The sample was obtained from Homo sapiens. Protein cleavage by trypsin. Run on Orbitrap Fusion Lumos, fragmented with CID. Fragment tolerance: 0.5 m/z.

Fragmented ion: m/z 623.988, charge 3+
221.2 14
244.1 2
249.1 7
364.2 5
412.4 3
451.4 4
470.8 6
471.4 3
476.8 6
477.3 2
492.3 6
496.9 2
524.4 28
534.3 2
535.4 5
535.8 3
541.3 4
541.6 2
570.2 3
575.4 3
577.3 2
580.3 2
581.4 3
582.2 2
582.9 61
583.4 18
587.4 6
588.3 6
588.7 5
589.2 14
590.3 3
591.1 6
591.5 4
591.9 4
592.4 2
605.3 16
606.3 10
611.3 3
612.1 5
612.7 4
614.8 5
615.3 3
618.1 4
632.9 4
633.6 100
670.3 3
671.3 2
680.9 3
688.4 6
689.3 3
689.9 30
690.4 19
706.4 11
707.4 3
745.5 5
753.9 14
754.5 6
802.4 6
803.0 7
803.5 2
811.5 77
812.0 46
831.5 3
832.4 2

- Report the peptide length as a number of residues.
  The peptide has 13 residues.

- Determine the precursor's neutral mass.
  First m/z − 1.00728, then × 3: 1868.942 Da.

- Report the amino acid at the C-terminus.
  Arginine [R].

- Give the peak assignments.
  y8^2+ at 633.6, y11^2+ at 811.5, y7^2+ at 582.9, y9^2+ at 689.9, b9^2+ at 524.4, b5 at 605.3, a2 at 221.2, y10^2+ at 753.9, b6 at 706.4, b2 at 249.1, b5-H2O at 587.4, b6-H2O at 688.4, b4 at 492.3, b3 at 364.2, b6 iso1 at 707.4, y6^2+ at 534.3

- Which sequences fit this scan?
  {"TFDQLTPDESK[+304.2071]ER": 0.99}

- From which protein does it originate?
  Reticulocalbin-1 (RCN1, Q15293), residues 71 to 83.

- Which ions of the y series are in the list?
  y6, y7, y8, y9, y10 and y11.